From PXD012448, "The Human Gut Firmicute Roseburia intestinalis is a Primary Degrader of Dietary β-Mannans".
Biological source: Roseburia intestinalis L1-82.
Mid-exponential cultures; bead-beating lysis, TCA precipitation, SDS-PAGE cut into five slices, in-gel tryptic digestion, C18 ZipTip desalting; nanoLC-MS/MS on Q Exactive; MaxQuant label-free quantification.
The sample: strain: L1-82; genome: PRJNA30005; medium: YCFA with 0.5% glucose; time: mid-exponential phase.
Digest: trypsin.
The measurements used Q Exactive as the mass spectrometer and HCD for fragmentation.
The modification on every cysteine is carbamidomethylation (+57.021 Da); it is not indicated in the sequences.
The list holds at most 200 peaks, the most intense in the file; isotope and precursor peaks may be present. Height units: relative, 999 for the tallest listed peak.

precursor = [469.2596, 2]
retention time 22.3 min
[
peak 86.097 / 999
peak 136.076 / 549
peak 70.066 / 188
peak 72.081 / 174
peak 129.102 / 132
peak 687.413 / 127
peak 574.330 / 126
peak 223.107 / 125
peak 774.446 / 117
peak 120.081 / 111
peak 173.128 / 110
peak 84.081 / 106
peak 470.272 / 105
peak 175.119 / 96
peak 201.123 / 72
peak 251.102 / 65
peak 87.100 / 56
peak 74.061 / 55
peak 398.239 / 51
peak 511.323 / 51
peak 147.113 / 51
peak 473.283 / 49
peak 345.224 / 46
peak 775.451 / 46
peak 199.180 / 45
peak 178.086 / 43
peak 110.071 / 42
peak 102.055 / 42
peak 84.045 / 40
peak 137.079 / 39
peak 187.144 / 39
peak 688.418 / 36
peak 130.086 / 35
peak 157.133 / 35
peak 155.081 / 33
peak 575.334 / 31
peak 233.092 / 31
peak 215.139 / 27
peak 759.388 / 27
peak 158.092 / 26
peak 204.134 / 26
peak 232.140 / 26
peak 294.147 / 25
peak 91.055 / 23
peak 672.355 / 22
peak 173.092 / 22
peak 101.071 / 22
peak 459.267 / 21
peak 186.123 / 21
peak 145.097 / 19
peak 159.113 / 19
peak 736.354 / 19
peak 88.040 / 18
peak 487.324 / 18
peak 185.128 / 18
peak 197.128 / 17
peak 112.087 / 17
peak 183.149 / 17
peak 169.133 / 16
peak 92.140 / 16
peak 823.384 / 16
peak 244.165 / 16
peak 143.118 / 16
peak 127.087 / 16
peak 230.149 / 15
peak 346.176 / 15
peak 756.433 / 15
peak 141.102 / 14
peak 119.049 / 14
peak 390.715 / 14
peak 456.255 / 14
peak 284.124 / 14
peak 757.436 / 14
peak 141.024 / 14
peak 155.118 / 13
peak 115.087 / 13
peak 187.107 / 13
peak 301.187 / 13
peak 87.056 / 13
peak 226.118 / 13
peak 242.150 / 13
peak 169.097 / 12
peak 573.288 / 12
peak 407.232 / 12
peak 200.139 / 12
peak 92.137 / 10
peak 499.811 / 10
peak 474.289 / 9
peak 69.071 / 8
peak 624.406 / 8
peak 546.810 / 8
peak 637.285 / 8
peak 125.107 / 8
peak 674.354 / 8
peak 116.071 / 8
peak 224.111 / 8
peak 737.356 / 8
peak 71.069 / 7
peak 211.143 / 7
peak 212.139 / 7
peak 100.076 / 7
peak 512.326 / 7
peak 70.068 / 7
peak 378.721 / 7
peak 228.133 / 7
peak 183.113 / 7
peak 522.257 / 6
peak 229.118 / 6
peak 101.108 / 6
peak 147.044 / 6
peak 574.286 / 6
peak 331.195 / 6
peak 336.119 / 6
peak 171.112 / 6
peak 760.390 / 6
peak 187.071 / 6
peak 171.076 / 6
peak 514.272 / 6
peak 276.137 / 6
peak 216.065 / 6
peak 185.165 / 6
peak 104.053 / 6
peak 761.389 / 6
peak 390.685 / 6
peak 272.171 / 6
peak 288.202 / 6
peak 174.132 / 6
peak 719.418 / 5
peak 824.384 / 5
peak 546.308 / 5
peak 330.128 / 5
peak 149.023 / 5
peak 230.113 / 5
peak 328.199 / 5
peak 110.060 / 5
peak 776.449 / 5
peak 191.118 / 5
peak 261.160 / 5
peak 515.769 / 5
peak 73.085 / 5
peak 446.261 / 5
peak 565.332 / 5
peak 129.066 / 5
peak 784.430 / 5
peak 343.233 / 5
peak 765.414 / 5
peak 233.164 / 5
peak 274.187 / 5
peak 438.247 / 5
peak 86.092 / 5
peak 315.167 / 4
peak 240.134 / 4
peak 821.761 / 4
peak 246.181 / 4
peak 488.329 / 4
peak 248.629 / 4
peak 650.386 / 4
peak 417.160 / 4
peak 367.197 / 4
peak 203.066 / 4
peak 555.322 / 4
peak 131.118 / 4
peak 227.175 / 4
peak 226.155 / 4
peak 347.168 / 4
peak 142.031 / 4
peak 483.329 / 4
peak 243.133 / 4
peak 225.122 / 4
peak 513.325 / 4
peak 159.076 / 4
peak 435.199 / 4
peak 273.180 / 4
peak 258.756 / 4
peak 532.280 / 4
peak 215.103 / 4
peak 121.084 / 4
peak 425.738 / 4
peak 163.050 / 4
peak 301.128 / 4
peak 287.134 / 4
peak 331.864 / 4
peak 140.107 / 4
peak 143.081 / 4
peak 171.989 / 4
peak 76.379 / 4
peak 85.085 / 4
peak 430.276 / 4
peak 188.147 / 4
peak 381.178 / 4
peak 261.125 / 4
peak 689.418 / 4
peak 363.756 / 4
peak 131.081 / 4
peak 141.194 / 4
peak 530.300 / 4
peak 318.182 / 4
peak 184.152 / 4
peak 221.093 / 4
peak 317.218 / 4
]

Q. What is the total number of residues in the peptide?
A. Its length is 8 residues.

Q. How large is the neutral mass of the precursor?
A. M = (m/z − 1.00728) × 2 = 936.505 Da.

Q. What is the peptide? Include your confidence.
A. YSLTQGLR
Chance of being right: 0.99
Next best: none

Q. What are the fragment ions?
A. 86.10 -> immonium L/I, 136.08 -> immonium Y, 687.41 -> y6+, 574.33 -> y5+, 223.11 -> a2+, 774.45 -> y7+, 175.12 -> y1+, 251.10 -> b2+, 87.10 -> immonium L/I isotope, 74.06 -> immonium T, 473.28 -> y4+, 345.22 -> y3+, 775.45 -> y7+ isotope, 84.05 -> immonium Q-NH3, 137.08 -> immonium Y isotope, 187.14 -> internal LT-CO, 688.42 -> y6+ isotope, 575.33 -> y5+ isotope, 233.09 -> b2-H2O+, 215.14 -> internal LT, 158.09 -> y1-NH3+, 101.07 -> immonium Q, 197.13 -> internal LT-H2O, 112.09 -> immonium R-NH3, 143.12 -> internal GL-CO, 346.18 -> b3-H2O+, 756.43 -> y7-H2O+, 456.26 -> y4-NH3+, 757.44 -> y7-H2O+ isotope, 474.29 -> y4+ isotope, 224.11 -> a2+ isotope, 378.72 -> y7-H2O++, 171.11 -> internal GL, 288.20 -> y2+, 230.11 -> internal TQ, 328.20 -> y3-NH3+, 776.45 -> y7+ 2nd isotope, 287.13 -> internal TQG, 188.15 -> internal LT-CO isotope, 689.42 -> y6+ 2nd isotope
Probably co-isolated: LSVDDLM(ox)K (2+, m/z 468.74): 147.11 -> y1+, 201.12 -> b2+, 294.15 -> y2+, 407.23 -> y3+, 522.26 -> y4+, 637.29 -> y5+, 736.35 -> y6+, 823.38 -> y7+